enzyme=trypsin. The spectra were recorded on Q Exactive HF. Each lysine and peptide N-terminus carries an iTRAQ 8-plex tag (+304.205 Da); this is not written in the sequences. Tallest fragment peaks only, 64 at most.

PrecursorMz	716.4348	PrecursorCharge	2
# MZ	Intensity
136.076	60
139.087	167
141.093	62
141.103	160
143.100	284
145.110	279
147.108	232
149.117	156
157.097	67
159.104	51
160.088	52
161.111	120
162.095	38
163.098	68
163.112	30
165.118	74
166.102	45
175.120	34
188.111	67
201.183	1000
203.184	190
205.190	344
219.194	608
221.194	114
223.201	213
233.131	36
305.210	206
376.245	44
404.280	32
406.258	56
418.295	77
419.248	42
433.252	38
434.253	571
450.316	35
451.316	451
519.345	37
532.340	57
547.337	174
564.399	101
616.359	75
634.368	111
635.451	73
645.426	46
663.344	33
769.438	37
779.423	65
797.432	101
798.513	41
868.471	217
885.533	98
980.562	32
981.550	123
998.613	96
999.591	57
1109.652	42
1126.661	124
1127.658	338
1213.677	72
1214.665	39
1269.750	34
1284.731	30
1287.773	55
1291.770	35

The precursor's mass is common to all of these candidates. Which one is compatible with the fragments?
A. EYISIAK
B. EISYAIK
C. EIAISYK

Candidate B: EISYAIK. Count the b and y ions that match: 6 for A, 10 for B and 6 for C.

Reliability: 99%
Peak identities: 136.076 Y immonium, 305.210 tag ion, 406.258 a1, 434.253 b1, 451.316 y1, 519.345 a2, 547.337 b2, 564.399 y2, 616.359 b3-H2O, 634.368 b3, 769.438 a4, 779.423 b4-H2O, 797.432 b4, 868.471 b5, 885.533 y5, 981.550 b6, 998.613 y6